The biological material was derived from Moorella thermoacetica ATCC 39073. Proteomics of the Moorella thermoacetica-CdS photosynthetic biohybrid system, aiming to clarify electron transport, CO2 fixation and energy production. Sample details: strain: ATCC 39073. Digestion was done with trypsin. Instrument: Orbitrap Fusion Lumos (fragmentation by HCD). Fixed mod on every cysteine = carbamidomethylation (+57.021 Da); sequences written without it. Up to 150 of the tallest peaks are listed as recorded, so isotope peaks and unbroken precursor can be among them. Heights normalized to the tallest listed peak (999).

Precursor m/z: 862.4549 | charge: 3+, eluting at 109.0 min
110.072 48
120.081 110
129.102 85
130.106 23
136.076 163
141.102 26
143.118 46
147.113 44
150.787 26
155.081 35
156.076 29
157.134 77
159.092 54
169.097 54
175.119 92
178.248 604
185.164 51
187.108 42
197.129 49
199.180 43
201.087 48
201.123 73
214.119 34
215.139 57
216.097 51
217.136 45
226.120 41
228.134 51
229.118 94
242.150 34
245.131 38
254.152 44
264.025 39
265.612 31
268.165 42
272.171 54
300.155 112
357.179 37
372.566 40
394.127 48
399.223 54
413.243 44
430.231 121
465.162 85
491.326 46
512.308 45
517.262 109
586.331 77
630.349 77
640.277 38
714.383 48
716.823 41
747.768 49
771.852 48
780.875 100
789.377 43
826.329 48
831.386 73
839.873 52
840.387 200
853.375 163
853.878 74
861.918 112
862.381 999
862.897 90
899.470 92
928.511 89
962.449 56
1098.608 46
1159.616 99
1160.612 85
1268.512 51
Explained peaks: 147.113 -> y1 +K, 430.231 -> y4 +PGE, 517.262 -> y5 +S, 630.349 -> y6 +I, 928.511 -> y9 +ANL, 1098.608 -> y11 +AV, 201.087 -> b2 +AE, 300.155 -> b3 +V, 399.223 -> b4 +V, 512.308 -> b5 +I, 129.102 -> y1-H2O, 130.106 -> y1-H2O iso1
Peptide: AEVVILTASGTGGMEAAVANLISPGEK (0.90)
Molecular formula: C111H189N29O39S
Precursor error: +0.4 ppm
Share of listed intensity explained: 14%
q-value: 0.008
Neutral mass: 2584.343 Da
Order taken from the database: A1-E2, L6-A16, A17-V18, A19-L21, P24-E26